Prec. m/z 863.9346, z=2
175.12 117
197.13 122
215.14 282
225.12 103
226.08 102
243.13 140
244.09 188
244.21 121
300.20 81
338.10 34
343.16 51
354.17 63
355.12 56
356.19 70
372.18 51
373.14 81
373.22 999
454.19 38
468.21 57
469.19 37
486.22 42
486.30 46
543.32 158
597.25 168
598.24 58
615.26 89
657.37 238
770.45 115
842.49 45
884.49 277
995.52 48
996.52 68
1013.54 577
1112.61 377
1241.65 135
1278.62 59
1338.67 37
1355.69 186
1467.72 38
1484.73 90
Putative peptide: ELENEVENLNGIPTR
Reliability: 99%
Other contenders: nothing close
Modified residues: none | Molecular formula: C72H119N21O28 | Share of listed intensity explained: 90% | Source protein: BRO1 domain-containing protein (EHI_167710, C4M7Z2) | Protein positions: 372-386
Peaks accounted for:
175.12 117 y1
197.13 122 ?
215.14 282 a2
225.12 103 b2-H2O
226.08 102 internal EN-H2O
243.13 140 b2
244.09 188 internal EN
244.21 121 ?
300.20 81 ?
338.10 34 ?
343.16 51 internal NEV
354.17 63 b3-H2O
355.12 56 internal ENE-H2O
356.19 70 y3-NH3
372.18 51 b3
373.14 81 internal ENE
373.22 999 y3
454.19 38 ?
468.21 57 b4-H2O
469.19 37 b4-NH3
486.22 42 b4
486.30 46 y4
543.32 158 y5
597.25 168 b5-H2O
598.24 58 ?
615.26 89 b5
657.37 238 y6
770.45 115 y7
842.49 45 ?
884.49 277 y8
995.52 48 y9-H2O
996.52 68 y9-NH3
1013.54 577 y9
1112.61 377 y10
1241.65 135 y11
1278.62 59 ?
1338.67 37 y12-NH3
1355.69 186 y12
1467.72 38 y13-NH3
1484.73 90 y13

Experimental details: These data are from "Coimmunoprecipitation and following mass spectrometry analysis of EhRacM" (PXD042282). Derived from Entamoeba histolytica HM-1:IMSS. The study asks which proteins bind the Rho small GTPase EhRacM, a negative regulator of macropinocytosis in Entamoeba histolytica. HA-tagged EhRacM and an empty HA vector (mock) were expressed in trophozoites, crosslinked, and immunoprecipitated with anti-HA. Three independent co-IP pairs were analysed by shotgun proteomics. Recorded for this sample: strain: HM-1:IMSS; material: trophozoites; genotype: empty vector (pEhEx-HA mock); treatment: DSP crosslinking; medium: BIS medium; extract: anti-HA co-immunoprecipitation eluate. Digestion was done with trypsin. The measurements were made on Orbitrap Fusion Lumos.